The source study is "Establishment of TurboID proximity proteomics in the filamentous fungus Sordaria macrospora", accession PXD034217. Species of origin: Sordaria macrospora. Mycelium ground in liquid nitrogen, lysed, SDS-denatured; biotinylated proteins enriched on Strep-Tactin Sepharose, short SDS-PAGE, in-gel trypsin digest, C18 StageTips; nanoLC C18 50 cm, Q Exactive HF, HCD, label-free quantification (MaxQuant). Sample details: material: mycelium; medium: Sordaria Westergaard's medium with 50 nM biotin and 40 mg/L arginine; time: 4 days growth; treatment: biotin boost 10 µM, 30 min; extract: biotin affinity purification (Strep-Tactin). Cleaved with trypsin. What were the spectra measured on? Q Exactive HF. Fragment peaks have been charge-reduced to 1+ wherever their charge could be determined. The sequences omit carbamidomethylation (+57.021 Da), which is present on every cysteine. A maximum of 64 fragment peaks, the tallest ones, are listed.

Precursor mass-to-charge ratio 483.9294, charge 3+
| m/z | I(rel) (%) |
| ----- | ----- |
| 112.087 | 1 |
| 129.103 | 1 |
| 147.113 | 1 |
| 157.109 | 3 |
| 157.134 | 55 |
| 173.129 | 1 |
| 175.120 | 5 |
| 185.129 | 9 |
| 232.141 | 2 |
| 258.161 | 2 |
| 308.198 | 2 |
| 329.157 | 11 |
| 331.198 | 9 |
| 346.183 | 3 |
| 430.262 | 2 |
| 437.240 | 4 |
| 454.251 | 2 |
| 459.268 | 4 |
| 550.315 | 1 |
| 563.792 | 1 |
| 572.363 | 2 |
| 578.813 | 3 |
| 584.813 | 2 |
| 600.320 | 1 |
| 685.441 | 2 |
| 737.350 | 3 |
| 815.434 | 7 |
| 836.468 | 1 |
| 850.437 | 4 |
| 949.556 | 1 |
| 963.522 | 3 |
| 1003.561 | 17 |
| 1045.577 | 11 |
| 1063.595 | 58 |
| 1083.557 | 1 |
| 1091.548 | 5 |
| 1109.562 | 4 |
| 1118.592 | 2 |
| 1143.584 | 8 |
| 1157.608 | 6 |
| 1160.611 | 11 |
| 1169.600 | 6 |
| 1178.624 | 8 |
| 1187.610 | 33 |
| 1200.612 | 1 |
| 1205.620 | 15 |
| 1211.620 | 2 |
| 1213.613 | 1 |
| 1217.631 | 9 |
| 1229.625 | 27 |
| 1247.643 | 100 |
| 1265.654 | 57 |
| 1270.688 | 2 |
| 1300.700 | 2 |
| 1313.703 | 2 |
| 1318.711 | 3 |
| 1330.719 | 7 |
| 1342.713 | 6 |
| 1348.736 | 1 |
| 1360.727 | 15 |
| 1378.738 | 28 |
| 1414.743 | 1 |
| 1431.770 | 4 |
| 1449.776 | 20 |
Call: no reliable match
Measured neutral mass: 1448.766 Da